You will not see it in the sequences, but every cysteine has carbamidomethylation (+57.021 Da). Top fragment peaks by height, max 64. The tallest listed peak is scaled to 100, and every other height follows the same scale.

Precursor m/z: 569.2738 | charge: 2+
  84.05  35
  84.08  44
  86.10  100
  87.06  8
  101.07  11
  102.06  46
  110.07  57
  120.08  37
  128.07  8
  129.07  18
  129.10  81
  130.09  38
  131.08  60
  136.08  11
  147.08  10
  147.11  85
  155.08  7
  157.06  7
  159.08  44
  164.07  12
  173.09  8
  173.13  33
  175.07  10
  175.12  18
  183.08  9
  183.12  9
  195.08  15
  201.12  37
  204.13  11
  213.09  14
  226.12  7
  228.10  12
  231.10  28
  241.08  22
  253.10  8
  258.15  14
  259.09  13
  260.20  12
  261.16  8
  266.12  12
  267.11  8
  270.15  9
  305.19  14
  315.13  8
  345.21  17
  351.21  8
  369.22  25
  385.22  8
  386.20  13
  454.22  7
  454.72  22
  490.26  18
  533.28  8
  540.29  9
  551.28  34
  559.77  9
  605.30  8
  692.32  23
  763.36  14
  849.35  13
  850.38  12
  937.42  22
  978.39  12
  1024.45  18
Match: ISSSASDGQTGK
Chance of being right: 0.99
Lower-ranked matches: n/a
Modifications: none | Elemental formula: C44H76N14O21 | Calculated mass: 1136.5309 Da | Error: +1.8 ppm | Intensity explained: 44% | Bonds covered: 8 of 11 | From protein: Lipid droplet-regulating VLDL assembly factor AUP1 homolog (F44B9.5, P34426) | Residues: 347-358 | Organism: Caenorhabditis elegans | Precursor neutral mass: 1136.533 Da | Order taken from the database: S6-D7, G8-T10
Peak assignments: 84.05: immonium Q-NH3, 84.08: immonium K-NH3, 86.10: immonium L/I, 101.07: immonium Q, 129.10: y1-H2O, 130.09: y1-NH3, 147.11: y1, 173.13: a2, 183.12: b2-H2O, 201.12: b2, 204.13: y2, 270.15: b3-H2O, 490.26: y5, 692.32: y7, 763.36: y8, 850.38: y9, 937.42: y10, 1024.45: y11

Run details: The study's record names Caenorhabditis elegans and Homo sapiens. Digestion enzyme: trypsin. Recorded with HCD fragmentation (instrument: Q Exactive HF).